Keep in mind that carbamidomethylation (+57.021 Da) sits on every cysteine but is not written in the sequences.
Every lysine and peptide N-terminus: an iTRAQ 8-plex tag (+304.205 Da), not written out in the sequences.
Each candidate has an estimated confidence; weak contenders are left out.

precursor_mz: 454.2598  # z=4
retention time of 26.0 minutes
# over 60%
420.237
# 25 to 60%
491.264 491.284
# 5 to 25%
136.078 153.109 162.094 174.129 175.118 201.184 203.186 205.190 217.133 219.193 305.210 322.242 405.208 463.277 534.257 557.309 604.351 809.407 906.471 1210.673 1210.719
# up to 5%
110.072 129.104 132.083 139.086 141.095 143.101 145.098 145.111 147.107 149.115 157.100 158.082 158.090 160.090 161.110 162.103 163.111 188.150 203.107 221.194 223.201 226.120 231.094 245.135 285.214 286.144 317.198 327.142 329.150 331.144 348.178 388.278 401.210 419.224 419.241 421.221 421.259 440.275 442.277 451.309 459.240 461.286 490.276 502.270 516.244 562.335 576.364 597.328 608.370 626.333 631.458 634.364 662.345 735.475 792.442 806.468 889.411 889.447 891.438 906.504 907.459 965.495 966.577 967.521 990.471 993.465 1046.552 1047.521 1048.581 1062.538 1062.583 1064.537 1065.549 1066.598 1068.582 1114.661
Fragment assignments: {"175.118": "y1", "405.208": "y3", "203.107": "y3++", "534.257": "y4", "557.309": "y6++", "1210.673": "y7", "420.237": "b1", "491.284": "b2", "604.351": "b3", "158.090": "y1-NH3", "516.244": "y4-H2O", "597.328": "y7-NH3++", "463.277": "a2", "576.364": "a3", "792.442": "KETE internal", "806.468": "PFKE internal", "305.210": "tag ion"}
Proposed peptide: DAIPFKETER 0.99
Calculated mass: 1813.0195 Da
Explained intensity: 38%
Protein: Microtubule-associated protein (MAP4, A0ABI8AQJ9)
Location: 350-359
Protein's organism: Felis catus
Observed mass: 1813.010 Da

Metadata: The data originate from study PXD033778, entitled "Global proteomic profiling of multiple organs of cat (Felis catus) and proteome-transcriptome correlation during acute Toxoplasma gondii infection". This one is from Felis catus. The peptides come from proteins digested with trypsin. For these measurements the instrument was TripleTOF 5600.